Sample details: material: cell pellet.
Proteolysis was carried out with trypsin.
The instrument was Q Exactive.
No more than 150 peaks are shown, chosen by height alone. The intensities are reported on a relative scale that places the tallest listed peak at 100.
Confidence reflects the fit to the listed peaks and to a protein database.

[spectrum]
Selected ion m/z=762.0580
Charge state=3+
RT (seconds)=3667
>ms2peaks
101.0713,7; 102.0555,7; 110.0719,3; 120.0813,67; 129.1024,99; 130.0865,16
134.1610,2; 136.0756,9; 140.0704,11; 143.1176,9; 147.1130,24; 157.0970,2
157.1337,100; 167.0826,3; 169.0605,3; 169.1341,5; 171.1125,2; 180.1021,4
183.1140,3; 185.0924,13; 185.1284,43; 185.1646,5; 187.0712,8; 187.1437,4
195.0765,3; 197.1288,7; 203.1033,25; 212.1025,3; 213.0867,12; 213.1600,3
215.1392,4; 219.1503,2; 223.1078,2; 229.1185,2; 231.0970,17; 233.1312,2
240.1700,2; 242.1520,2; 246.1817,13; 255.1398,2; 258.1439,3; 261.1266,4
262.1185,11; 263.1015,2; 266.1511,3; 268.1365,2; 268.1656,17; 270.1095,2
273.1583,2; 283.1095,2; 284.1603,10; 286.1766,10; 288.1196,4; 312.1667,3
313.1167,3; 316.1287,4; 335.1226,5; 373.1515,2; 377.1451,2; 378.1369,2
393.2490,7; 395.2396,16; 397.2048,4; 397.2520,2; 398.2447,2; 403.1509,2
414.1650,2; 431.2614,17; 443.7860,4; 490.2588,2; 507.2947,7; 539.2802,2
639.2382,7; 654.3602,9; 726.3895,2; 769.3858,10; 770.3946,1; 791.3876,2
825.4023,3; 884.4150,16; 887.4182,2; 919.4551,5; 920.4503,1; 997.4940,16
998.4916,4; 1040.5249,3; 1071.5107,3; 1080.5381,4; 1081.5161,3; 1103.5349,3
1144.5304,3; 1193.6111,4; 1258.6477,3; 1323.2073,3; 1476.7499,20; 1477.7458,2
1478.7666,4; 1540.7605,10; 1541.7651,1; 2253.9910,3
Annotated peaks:
- 157.1337: a2
- 129.1024: y1-H2O
- 120.0813: imm. F
- 185.1284: b2
- 203.1033: int TE-CO
- 147.1130: y1
- 231.0970: int TE
- 268.1656: b3-H2O
- 884.4150: y7
- 997.4940: y8
- 130.0865: y1-NH3
- 185.0924: int PS
- 246.1817: y2
- 213.0867: int TE-H2O
- 262.1185: int FN
- 286.1766: b3
- 1540.7605: y13
- 284.1603: int PSV
- 769.3858: y6
- 654.3602: y5
- 187.0712: int EG
- 507.2947: y4
- 393.2490: y3
- 197.1288: y3 2+
- 102.0555: imm. E
- 185.1646: int VL-CO
- 397.2048: b4-H2O
- 1080.5381: y9-CH4SO
- 288.1196: int TEG
- 187.1437: int LT-CO
- 261.1266: int LM(ox)
- 215.1392: int LT
- 998.4916: y8 isotope
- 169.0605: int EG-H2O
- 1144.5304: y9
- 213.1600: int VL
- 266.1511: int PSV-H2O
- 167.0826: int PS-H2O
- 377.1451: int DFN
- 263.1015: int DF
- 273.1583: int GSK
- 229.1185: int ID
- 270.1095: int TEG-H2O
- 233.1312: int LM(ox)-CO
- 157.0970: int PS-CO
- 490.2588: y4-NH3
- 770.3946: y6 isotope
- 1541.7651: y13 isotope
Peptide call: ALTEGGSKPSVLM(ox)IDDFNFVK [99%]
Calculated monoisotopic mass: 2283.1457 Da; Intensity explained: 74%; Protein match: Uncharacterized protein (FUT82_09835, A0A0B7GVI6); Position in protein: 121-141; Observed mass: 2283.152 Da